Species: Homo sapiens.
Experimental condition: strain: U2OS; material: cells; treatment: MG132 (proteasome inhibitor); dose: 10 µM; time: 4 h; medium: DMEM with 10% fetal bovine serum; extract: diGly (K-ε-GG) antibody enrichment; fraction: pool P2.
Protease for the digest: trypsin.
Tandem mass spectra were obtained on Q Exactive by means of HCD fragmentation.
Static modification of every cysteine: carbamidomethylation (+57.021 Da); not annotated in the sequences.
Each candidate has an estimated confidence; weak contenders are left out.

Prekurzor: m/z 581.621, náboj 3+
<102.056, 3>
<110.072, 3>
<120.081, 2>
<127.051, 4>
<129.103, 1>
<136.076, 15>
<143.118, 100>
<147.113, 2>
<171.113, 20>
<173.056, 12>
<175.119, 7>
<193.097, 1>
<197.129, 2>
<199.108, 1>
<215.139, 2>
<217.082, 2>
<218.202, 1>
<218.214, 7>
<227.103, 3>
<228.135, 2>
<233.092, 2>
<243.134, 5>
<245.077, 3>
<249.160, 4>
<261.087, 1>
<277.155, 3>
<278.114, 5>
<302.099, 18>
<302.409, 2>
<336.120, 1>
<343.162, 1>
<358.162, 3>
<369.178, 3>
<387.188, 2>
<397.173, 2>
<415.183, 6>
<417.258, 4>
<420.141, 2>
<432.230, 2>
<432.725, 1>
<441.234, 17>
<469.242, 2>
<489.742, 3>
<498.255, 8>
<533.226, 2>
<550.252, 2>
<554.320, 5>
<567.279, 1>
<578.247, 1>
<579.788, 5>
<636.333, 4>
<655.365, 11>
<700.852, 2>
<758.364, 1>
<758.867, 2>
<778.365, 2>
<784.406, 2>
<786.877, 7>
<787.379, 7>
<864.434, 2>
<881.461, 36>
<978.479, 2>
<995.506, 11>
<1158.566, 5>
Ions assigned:
* 175.119 = y1
* 417.258 = y2
* 554.320 = y3
* 655.365 = y4
* 784.406 = y5
* 881.461 = y6
* 441.234 = y6(2+)
* 995.506 = y7
* 498.255 = y7(2+)
* 1158.566 = y8
* 579.788 = y8(2+)
* 636.333 = y9(2+)
* 700.852 = y10(2+)
* 758.364 = y11(2+)
* 786.877 = y12(2+)
* 171.113 = b2
* 228.135 = b3
* 343.162 = b4
* 864.434 = y6-NH3
* 432.230 = y6-H2O(2+)
* 432.725 = y6-NH3(2+)
* 978.479 = y7-NH3
* 489.742 = y7-NH3(2+)
* 778.365 = y12-NH3(2+)
* 567.279 = b6-H2O
* 143.118 = a2
* 173.056 = internal-GD
* 199.108 = internal-PE-CO
* 215.139 = internal-EL-CO
* 217.082 = internal-DE-CO
* 227.103 = internal-PE
* 243.134 = internal-EL
* 245.077 = internal-DE
* 249.160 = internal-LY-CO
* 277.155 = internal-LY
* 278.114 = internal-YN
* 302.099 = internal-GDE
* 358.162 = internal-DEL
* 415.183 = internal-IGDE
* 102.056 = immonium E
* 110.072 = immonium H
* 136.076 = immonium Y
* 758.867 = y11(2+) isotope
* 787.379 = y12(2+) isotope
Proposed peptide: GIGDELYNPETHK[GG]R, probability 99%
Elemental formula: C74H115N23O26; Share of listed intensity explained: 89%; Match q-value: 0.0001; From protein: Polyamine-transporting ATPase 13A3 (ATP13A3, Q9H7F0); Residues: 343-356; Species: Homo sapiens; Neutral mass: 1741.841 Da